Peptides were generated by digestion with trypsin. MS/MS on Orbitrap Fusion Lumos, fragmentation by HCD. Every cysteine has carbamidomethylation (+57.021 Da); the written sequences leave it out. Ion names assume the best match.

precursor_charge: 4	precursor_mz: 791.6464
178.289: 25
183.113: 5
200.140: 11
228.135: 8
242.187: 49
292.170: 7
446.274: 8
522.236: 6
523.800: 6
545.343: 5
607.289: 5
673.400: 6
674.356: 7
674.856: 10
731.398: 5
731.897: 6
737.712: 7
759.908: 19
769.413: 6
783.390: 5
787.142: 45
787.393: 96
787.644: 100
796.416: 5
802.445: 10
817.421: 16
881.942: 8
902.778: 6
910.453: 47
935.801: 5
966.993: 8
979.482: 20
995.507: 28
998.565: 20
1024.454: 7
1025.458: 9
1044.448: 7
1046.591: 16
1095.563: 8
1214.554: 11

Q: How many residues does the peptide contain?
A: 29 residues in total.

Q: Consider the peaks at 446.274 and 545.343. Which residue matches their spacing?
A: For a gap of 99.069, the match is valine (V), with residue mass 99.068.

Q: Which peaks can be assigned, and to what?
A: 200.140 a(2); 228.135 b(2); 446.274 y(4); 522.236 b(9)-18^2+; 545.343 y(5); 607.289 b(11)-18^2+; 673.400 y(6); 674.356 y(12)-17^2+; 674.856 y(12)-17^2+ isotope; 731.398 y(13)^2+; 731.897 y(13)^2+ isotope; 759.908 y(14)^2+; 787.142 parent-18^4+; 787.393 parent-17^4+; 787.644 parent-17^4+ isotope; 802.445 y(7); 817.421 y(15)^2+; 881.942 y(16)^2+; 902.778 y(25)^3+; 910.453 y(17)^2+; 935.801 y(26)^3+; 966.993 y(18)^2+; 979.482 y(27)^3+; 995.507 y(19)^2+; 998.565 y(9); 1044.448 b(9)-17; 1095.563 y(21)^2+; 1214.554 b(11)-17

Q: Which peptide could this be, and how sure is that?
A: QVMVYTHDSIGLGEDGPTHQPVEQVASLR 99%